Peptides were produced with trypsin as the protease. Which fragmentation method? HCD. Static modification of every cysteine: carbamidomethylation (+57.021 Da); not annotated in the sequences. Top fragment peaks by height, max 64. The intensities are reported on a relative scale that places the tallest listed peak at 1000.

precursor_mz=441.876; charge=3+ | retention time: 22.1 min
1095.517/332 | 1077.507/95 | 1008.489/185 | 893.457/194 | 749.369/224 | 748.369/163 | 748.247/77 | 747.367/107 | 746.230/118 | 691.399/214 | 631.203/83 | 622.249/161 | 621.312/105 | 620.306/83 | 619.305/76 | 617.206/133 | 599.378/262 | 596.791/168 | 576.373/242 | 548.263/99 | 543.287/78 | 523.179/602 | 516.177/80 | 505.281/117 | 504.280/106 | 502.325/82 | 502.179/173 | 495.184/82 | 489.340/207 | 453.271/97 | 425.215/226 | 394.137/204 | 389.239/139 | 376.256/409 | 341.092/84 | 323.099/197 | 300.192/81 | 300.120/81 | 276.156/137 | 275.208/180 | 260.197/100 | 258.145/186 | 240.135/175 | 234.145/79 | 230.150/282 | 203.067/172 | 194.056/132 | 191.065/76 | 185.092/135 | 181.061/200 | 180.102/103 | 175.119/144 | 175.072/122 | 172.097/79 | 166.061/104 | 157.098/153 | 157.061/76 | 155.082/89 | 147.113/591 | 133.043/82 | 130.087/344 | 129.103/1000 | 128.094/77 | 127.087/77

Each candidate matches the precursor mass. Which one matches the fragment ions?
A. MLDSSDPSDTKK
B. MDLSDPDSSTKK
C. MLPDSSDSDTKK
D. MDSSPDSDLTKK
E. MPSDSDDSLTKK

E

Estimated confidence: 99%
Marked peaks: y1-H2O 129.103, y1-NH3 130.087, y1 147.113, y2 275.208, internal PSD 300.120, y3 376.256, y4 489.340, internal PSDSD 502.179, y10 2+ 548.263, y5 576.373, y11 2+ 596.791, internal PSDSDD 617.206, y6 691.399, b7 748.247, y8 893.457, y9 1008.489, y10-H2O 1077.507, y10 1095.517